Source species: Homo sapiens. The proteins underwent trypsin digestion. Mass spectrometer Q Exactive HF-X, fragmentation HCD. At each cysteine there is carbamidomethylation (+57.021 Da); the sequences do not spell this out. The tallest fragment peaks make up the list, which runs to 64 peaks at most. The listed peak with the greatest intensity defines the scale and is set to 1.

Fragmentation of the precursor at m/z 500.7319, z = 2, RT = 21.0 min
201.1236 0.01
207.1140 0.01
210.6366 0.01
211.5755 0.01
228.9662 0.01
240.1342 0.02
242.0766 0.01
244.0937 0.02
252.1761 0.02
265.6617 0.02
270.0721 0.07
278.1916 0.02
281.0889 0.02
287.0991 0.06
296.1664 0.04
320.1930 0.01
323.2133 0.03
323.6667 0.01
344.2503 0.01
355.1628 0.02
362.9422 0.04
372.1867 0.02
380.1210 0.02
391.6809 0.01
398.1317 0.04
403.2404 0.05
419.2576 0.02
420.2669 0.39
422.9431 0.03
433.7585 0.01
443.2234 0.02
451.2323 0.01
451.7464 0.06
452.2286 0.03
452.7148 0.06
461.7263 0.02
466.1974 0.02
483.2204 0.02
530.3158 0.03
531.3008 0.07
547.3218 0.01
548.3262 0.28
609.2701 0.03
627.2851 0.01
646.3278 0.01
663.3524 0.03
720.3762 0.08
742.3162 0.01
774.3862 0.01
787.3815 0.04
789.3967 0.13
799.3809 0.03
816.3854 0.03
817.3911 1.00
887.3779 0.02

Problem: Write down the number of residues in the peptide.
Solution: 9 residues long.

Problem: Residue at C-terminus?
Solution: R, that is, arginine.

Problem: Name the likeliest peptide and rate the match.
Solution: LS[Phospho]GDQPAAR[Label:13C(6)]
Confidence: 0.99

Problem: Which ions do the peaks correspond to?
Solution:
y_2 252.1761
y_3 323.2133
y_4 420.2669
y_4++ 210.6366
y_5 548.3262
y_6 663.3524
y_7 720.3762
y_8 887.3779
b_2 281.0889
y_4-NH3 403.2404
y_5-NH3 531.3008
y_6-NH3 646.3278
y_6-NH3++ 323.6667
y_8-H3PO4 789.3967
b_3-H3PO4 240.1342
b_4-H3PO4 355.1628
b_5-H3PO4 483.2204
p-H3PO4++ 451.7464
int DQ 244.0937